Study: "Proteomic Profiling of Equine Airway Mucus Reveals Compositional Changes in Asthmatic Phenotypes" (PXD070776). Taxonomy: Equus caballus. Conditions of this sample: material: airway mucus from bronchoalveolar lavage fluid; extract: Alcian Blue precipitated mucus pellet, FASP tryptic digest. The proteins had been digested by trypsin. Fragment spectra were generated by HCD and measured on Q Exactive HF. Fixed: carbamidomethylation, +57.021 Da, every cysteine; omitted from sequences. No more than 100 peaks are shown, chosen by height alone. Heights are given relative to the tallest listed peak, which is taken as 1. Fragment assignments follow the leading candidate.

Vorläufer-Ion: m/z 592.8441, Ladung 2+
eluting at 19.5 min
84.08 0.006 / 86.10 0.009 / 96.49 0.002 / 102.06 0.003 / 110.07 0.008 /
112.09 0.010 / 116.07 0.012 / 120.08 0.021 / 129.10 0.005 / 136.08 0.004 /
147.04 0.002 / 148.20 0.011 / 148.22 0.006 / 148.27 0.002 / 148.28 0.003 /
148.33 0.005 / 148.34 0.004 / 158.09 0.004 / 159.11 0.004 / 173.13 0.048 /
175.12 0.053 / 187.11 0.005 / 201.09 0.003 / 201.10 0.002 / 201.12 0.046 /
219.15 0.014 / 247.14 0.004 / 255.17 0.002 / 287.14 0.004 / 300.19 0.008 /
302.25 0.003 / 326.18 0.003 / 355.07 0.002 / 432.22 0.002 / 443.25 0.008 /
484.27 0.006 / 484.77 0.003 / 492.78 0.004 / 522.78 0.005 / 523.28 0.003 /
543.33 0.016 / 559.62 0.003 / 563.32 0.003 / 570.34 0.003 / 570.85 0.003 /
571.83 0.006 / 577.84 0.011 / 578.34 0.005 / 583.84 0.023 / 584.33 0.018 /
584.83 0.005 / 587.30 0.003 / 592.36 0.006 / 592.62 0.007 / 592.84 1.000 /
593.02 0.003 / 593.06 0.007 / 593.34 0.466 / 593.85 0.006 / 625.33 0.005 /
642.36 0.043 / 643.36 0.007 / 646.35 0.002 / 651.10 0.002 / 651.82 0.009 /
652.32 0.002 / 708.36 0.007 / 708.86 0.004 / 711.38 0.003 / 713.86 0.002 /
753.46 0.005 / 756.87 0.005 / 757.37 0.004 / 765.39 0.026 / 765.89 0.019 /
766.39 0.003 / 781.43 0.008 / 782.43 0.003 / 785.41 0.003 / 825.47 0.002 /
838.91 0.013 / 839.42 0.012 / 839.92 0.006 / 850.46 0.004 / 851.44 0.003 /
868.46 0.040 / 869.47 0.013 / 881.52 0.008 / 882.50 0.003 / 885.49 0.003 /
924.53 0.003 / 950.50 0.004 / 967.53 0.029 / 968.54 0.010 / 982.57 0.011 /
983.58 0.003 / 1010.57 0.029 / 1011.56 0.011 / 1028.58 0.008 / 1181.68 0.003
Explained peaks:
mz,ion
175.12,y1+
432.22,y3+
642.36,y5+
885.49,y7+
443.25,y7++
492.78,y8++
201.12,b2+
300.19,b3+
543.33,b5+
753.46,b7+
881.52,b8+
1010.57,b9+
158.09,y1-NH3+
287.14,y2-NH3+
625.33,y5-NH3+
781.43,y6-NH3+
868.46,y7-NH3+
967.53,y8-NH3+
484.27,y8-NH3++
173.13,a2+
982.57,a9+
583.84,precursor-H2O++
592.84,precursor++
159.11,int VS-CO
187.11,int VS
86.10,immonium L/I
102.06,immonium E
112.09,immonium R-NH3
484.77,y8-NH3++ isotope
584.33,precursor-H2O++ isotope
584.83,precursor-H2O++ 2nd isotope
593.34,precursor++ isotope
593.85,precursor++ 2nd isotope
643.36,y5+ isotope
782.43,y6-NH3+ isotope
869.47,y7-NH3+ isotope
968.54,y8-NH3+ isotope
983.58,a9+ isotope
Interpretation: SLVSRPLQER
ID confidence: 0.99
Molecular formula: C50H89N17O16; Calculated monoisotopic mass: 1183.6673 Da; From protein: Apolipoprotein E (APOE, F6VBP9); Species: Equus caballus; Observed mass: 1183.674 Da; Residues the ladder does not order: S1-L2, S4-R5, P6-L7